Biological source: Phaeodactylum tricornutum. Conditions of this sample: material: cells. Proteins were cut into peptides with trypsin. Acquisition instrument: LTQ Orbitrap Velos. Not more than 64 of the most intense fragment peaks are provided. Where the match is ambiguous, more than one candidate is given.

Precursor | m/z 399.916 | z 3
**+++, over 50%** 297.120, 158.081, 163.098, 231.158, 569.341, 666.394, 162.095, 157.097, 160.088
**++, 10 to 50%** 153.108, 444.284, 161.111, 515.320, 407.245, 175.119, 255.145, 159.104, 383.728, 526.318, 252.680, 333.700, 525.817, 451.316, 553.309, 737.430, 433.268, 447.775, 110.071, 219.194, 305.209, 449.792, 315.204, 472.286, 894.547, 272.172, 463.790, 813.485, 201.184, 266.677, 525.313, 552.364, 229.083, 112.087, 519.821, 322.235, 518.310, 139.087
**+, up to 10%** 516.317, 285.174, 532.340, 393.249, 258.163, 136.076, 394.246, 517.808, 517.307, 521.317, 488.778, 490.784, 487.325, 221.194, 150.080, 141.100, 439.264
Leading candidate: [iTRAQ8plex]-RAPPSIPR (prob. 0.99)
Modified residues: an iTRAQ 8-plex tag on the N-terminus | Monoisotopic mass: 1196.7296 Da | Intensity explained: 33% | Cleavages seen: 7 of 7 | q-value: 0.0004 | Source protein: Nuclear pore localisation protein NPL4 C-terminal domain-containing protein (PTTT1_LOCUS55175, A0A8J9TH40) | Position in protein: 116-123 | Taxon: Phaeodactylum tricornutum | Measured neutral mass: 1196.726 Da | Stretches of unproven order: none
Ions assigned:
| m/z | ion |
|---|---|
| 112.087 | imm(R-NH3) |
| 175.119 | y1 |
| 231.158 | b1++ |
| 255.145 | y2-NH3 |
| 258.163 | b2-NH3++ |
| 266.677 | b2++ |
| 272.172 | y2 |
| 285.174 | y5++ |
| 315.204 | b3++ |
| 333.700 | y6++ |
| 394.246 | precursor-NH3+++ |
| 407.245 | b5++ |
| 463.790 | b6++ |
| 472.286 | y4 |
| 515.320 | b2-NH3 |
| 569.341 | y5 |
| 666.394 | y6 |
| 737.430 | y7 |
| 813.485 | b5 |